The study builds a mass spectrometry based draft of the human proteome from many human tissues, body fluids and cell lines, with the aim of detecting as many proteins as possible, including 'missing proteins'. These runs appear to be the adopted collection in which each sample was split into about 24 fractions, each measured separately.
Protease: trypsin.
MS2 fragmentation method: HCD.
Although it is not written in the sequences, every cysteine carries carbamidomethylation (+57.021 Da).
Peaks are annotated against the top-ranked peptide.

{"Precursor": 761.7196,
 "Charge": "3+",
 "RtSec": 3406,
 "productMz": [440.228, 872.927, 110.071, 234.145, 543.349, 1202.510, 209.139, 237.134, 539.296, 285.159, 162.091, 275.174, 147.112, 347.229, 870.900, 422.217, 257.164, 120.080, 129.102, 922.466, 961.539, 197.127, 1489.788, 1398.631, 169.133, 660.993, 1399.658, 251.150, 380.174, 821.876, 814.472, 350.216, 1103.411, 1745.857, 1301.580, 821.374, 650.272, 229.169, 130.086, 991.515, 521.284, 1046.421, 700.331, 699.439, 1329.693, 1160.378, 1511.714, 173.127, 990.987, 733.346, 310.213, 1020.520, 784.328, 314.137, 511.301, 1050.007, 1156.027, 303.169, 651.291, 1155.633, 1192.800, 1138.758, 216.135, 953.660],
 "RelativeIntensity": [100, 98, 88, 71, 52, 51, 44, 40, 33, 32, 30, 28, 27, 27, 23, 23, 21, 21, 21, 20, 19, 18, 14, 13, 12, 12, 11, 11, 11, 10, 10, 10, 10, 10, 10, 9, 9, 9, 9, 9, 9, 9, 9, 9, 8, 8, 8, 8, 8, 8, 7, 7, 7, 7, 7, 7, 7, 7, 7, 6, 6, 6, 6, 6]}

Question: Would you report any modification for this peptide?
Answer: Affirmative: acetylation on the N-terminus.

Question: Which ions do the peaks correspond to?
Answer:
  440.228 b3
  872.927 y16++
  110.071 imm(H)
  234.145 y2
  543.349 y5
  209.139 int(HV-CO)
  237.134 int(HV)
  539.296 b4
  285.159 b2-H2O
  162.091 a1
  275.174 a2
  147.112 y1
  347.229 y3
  870.900 b15++
  422.217 b3-H2O
  120.080 imm(F)
  129.102 y1-H2O
  922.466 y17++
  961.539 y9
  197.127 int(VP)
  169.133 int(VP-CO)
  660.993 y18+++
  251.150 int(LH)
  821.876 b14++ isotope
  814.472 y8
  350.216 int(LHV)
  821.374 b14++
  130.086 y1-NH3
  521.284 b4-H2O
  699.439 y7
  990.987 y18++
  310.213 int(PVI)
  314.137 int(PDT)
  511.301 a4
  303.169 b2
  216.135 y2-H2O

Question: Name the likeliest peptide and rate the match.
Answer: (ac)-FLHVPDTFEGHFDGVPVISK (very high, 99%)